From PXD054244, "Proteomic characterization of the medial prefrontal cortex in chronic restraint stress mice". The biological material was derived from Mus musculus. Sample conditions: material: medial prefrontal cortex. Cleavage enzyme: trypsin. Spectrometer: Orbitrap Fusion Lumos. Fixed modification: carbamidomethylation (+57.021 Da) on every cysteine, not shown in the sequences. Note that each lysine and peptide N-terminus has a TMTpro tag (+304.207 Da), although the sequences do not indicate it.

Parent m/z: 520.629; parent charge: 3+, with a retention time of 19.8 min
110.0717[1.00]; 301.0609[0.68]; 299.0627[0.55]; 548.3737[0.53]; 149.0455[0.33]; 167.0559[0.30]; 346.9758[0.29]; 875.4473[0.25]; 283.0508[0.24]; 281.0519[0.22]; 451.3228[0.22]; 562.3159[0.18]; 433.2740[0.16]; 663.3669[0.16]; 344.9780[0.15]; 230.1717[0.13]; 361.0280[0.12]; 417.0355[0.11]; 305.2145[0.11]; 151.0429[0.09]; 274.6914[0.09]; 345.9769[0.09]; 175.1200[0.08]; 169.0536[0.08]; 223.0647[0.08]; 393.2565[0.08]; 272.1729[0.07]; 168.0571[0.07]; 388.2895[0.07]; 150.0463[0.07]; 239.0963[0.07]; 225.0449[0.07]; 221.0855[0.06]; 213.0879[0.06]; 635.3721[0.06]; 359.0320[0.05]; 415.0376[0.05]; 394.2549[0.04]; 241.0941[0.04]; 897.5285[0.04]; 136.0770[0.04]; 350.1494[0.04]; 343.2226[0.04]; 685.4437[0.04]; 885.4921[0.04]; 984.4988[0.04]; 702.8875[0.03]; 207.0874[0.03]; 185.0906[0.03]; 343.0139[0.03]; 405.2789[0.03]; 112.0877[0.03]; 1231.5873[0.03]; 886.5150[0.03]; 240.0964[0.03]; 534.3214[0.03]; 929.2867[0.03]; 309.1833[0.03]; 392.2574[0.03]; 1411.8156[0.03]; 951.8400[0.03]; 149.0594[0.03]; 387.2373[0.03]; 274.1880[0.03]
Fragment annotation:
451.3228 y1 +K
548.3737 y2 +P
274.6914 y2++
685.4437 y3 +H
343.2226 y3++
897.5285 y5 +PD
433.2740 b1 +Q
562.3159 b2 +E
663.3669 b3 +T
875.4473 b5 +PD
405.2789 a1
534.3214 a2
635.3721 a3
350.1494 PDH internal
110.0717 imm. H
305.2145 tag ion
Top candidate: QETPDHPK [near certain]
Calculated monoisotopic mass: 1558.8601 Da; Bond coverage: 6 of 7; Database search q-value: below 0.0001; Protein match: Diacylglycerol kinase gamma (Dgkg, Q91WG7); Residues: 85-92; Protein's organism: Mus musculus; Neutral mass: 1558.865 Da; Order taken from the database: P4-D5